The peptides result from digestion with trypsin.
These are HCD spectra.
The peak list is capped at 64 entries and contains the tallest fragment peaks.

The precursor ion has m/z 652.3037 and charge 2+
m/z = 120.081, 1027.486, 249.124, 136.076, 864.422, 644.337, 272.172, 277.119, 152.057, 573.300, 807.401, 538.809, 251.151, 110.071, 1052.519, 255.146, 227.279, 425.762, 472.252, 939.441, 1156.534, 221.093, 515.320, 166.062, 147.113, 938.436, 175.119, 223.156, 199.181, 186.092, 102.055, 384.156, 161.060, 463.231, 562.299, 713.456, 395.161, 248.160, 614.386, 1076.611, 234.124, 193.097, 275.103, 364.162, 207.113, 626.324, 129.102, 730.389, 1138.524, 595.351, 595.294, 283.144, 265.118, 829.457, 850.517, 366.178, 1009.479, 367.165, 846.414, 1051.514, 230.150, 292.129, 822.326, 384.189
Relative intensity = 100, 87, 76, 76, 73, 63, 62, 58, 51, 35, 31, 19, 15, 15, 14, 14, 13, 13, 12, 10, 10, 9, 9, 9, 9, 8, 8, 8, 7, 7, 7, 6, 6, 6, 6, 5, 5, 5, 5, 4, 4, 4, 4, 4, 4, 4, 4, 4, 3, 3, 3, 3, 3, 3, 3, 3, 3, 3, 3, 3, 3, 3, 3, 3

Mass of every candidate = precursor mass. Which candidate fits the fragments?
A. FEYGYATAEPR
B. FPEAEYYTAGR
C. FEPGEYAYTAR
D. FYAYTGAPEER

A; FEYGYATAEPR. Ion types: b and y; matched: 10 for A, 2 for B, 4 for C and 2 for D.

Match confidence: 99%
Peaks accounted for: 175.119: y(1) | 272.172: y(2) | 472.252: y(4) | 573.300: y(5) | 644.337: y(6) | 807.401: y(7) | 864.422: y(8) | 1027.486: y(9) | 1156.534: y(10) | 277.119: b(2) | 255.146: y(2)-NH3 | 384.189: y(3)-NH3 | 626.324: y(6)-H2O | 846.414: y(8)-H2O | 1009.479: y(9)-H2O | 1138.524: y(10)-H2O | 249.124: a(2) | 193.097: internal-YG-CO | 221.093: internal-YG | 292.129: internal-GYA | 384.156: internal-YGY | 102.055: Imm-E | 120.081: Imm-F | 136.076: Imm-Y